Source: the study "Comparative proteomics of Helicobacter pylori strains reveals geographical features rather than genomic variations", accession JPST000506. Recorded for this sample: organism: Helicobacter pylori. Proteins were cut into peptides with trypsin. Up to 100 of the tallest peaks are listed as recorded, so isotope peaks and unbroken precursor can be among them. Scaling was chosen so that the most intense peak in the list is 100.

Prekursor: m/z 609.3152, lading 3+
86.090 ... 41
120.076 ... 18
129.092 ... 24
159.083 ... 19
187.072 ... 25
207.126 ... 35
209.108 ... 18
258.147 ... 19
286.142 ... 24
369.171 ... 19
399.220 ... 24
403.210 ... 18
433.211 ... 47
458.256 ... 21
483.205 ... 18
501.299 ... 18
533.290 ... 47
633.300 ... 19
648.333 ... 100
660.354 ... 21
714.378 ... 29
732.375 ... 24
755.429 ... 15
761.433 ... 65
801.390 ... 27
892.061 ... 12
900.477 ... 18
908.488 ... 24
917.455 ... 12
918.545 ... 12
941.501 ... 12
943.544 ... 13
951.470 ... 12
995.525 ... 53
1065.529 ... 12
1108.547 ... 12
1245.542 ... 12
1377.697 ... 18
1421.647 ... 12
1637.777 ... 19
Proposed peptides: {"FVGEIEGVSFIDASVEK": "probable"}
Precursor error: +5.0 ppm
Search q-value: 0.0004
Protein: COP-associated protein (copP, Q9ZM70)
Protein positions: 22-38
Taxon: Helicobacter pylori
Order not shown by the fragments: F1-E4, I5-G7, A13-K17
Peak annotations: 533.29 [y5]; 648.33 [y6]; 761.43 [y7]; 908.49 [y8]; 995.53 [y9]; 433.21 [b4]; 732.38 [b7]; 1065.53 [b10]; 258.15 [y2-H2O]; 714.38 [b7-H2O]; 900.48 [b9-H2O]; 187.07 [int. GE]; 286.14 [int. VGE]